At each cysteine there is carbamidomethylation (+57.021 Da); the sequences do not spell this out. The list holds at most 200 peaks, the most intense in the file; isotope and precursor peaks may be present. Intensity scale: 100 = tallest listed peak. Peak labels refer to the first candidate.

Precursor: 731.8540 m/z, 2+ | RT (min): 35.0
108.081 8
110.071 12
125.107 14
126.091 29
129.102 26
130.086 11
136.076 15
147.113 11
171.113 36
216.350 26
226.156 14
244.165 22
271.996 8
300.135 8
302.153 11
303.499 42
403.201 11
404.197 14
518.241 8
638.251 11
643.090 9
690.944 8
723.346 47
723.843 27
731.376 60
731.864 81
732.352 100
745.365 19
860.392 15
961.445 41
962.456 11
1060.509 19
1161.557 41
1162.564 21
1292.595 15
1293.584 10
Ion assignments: y1-H2O at 129.102; y1-NH3 at 130.086; y1 at 147.113; b1 at 171.113; y2-H2O at 226.156; y2 at 244.165; b2 at 302.153; b3 at 403.201; y3 at 404.197; y4 at 518.241; precursor-NH3²⁺ at 723.346; precursor-NH3²⁺ iso1 at 723.843; y6 at 745.365; y7 at 860.392; y8 at 961.445; y8 iso1 at 962.456; y9 at 1060.509; y10 at 1161.557; y10 iso1 at 1162.564; y11 at 1292.595
Assignment: (+42.01)-KMTVTDQVNCPK [probable, 90%]
Formula: C60H103N17O21S2 | Calculated monoisotopic mass: 1461.6956 Da | Precursor mass error: -1.5 ppm | Share of listed intensity explained: 49% | Bond coverage: 10 of 11 | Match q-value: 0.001 | Source protein: Apolipoprotein D (APOD, P05090) | Protein positions: 176-187 | Organism: Homo sapiens | Neutral mass: 1461.693 Da | Stretches of unproven order: Q7-V8

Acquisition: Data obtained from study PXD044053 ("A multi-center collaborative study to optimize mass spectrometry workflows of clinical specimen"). Species of origin: Homo sapiens. enzyme=trypsin. Note that fragmentation was by HCD.